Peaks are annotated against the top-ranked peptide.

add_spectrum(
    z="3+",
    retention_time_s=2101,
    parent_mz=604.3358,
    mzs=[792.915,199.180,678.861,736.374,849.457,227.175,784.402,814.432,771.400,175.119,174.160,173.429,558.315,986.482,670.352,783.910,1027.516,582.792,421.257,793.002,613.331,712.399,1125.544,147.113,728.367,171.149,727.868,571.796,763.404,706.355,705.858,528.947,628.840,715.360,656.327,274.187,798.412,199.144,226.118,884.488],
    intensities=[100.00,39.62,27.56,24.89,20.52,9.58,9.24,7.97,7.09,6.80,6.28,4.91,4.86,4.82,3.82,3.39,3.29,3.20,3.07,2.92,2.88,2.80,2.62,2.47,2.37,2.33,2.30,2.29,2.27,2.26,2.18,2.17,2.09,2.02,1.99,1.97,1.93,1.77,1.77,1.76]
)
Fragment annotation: 175.12 y1 +R, 274.19 y2 +V, 421.26 y3 +F, 558.32 y4 +H, 814.43 y6 +QQ, 986.48 y8 +GD, 571.80 y9++ +R, 678.86 y11++ +TI, 736.37 y12++ +D, 792.92 y13++ +L, 528.95 y13+++, 849.46 y14++ +I, 227.18 b2 +LI, 670.35 y11-NH3++, 727.87 y12-NH3++, 783.91 y13-H2O++, 784.40 y13-NH3++, 199.18 a2, 728.37 y12-NH3++ M+1
Candidate peptides:
1. LILDTIRGDQQHFVR | secure, 99%
PTMs: none | Formula: C80H131N25O23 | Monoisotopic mass: 1809.9850 Da | Explained intensity: 82% | Bonds covered: 11 of 14 | Stretches of unproven order: T5-I6, G8-D9

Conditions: Digest: trypsin. MS/MS on Orbitrap Fusion, fragmentation by HCD.